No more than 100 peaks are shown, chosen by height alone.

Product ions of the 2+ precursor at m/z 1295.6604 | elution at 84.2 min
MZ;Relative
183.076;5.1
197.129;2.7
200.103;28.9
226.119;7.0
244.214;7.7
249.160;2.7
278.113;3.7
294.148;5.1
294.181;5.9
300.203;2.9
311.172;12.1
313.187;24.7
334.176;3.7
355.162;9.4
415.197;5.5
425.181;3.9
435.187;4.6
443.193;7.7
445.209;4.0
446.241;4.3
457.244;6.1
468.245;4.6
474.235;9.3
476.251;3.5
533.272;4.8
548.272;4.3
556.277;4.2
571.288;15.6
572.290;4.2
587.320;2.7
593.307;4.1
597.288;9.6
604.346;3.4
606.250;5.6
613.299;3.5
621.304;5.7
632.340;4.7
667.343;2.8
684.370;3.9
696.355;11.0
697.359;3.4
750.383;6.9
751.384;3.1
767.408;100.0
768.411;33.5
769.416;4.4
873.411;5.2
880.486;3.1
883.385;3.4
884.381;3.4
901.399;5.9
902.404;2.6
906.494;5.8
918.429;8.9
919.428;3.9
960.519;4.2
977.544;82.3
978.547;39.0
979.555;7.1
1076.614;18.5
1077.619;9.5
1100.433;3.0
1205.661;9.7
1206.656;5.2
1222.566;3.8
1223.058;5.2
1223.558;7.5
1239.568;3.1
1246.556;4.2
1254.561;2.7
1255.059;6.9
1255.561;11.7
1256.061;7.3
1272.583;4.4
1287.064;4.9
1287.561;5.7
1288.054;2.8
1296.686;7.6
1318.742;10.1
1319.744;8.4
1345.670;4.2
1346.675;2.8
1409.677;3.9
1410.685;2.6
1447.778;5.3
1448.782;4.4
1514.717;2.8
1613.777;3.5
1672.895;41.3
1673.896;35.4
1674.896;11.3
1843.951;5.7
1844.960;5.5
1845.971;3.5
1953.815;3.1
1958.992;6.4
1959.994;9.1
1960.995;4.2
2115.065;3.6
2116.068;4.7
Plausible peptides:
#1 AQLYGVDGNPQELEVPIPVNYFK | 99%
Modifications: none | Chemical formula: C120H180N28O36 | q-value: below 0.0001 | Order taken from the database: A1-Q2, G8-N9, P10-Q11, P18-V19, F22-K23
Peak labels: 294.181 -> y2+ | 457.244 -> y3+ | 571.288 -> y4+ | 767.408 -> y6+ | 880.486 -> y7+ | 977.544 -> y8+ | 1076.614 -> y9+ | 1205.661 -> y10+ | 1318.742 -> y11+ | 1447.778 -> y12+ | 1672.895 -> y14+ | 1843.951 -> y16+ | 1958.992 -> y17+ | 2115.065 -> y19+ | 200.103 -> b2+ | 313.187 -> b3+ | 476.251 -> b4+ | 533.272 -> b5+ | 632.340 -> b6+ | 918.429 -> b9+ | 1272.583 -> b12+ | 1514.717 -> b14+ | 1613.777 -> b15+ | 750.383 -> y6-NH3+ | 960.519 -> y8-NH3+ | 183.076 -> b2-NH3+ | 901.399 -> b9-NH3+ | 1254.561 -> b12-H2O+ | 1255.561 -> b12-NH3+ | 604.346 -> a6+ | 197.129 -> VP internal | 226.119 -> PQ internal | 278.113 -> NY internal | 311.172 -> PVN internal | 334.176 -> LYG internal | 355.162 -> PQE internal | 425.181 -> NYF internal | 435.187 -> YGVD internal | 468.245 -> PQEL internal | 474.235 -> PVNY internal | 597.288 -> PQELE internal | 621.304 -> PVNYF internal | 684.370 -> PIPVNY internal | 696.355 -> PQELEV internal | 572.290 -> y4+ isotope | 697.359 -> PQELEV internal isotope | 751.384 -> y6-NH3+ isotope | 768.411 -> y6+ isotope | 769.416 -> y6+ 2nd isotope | 902.404 -> b9-NH3+ isotope | 919.428 -> b9+ isotope | 978.547 -> y8+ isotope | 979.555 -> y8+ 2nd isotope | 1077.619 -> y9+ isotope | 1206.656 -> y10+ isotope | 1319.744 -> y11+ isotope | 1448.782 -> y12+ isotope | 1673.896 -> y14+ isotope | 1674.896 -> y14+ 2nd isotope | 1844.960 -> y16+ isotope | 1845.971 -> y16+ 2nd isotope | 1959.994 -> y17+ isotope | 1960.995 -> y17+ 2nd isotope | 2116.068 -> y19+ isotope

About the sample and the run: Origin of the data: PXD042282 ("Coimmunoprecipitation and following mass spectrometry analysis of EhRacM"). Species: Entamoeba histolytica HM-1:IMSS. Sample conditions: strain: HM-1:IMSS; material: trophozoites; genotype: empty vector (pEhEx-HA mock); treatment: DSP crosslinking; medium: BIS medium; extract: anti-HA co-immunoprecipitation eluate. Protein digestion was performed with trypsin. Mass spectrometer used: Orbitrap Fusion Lumos.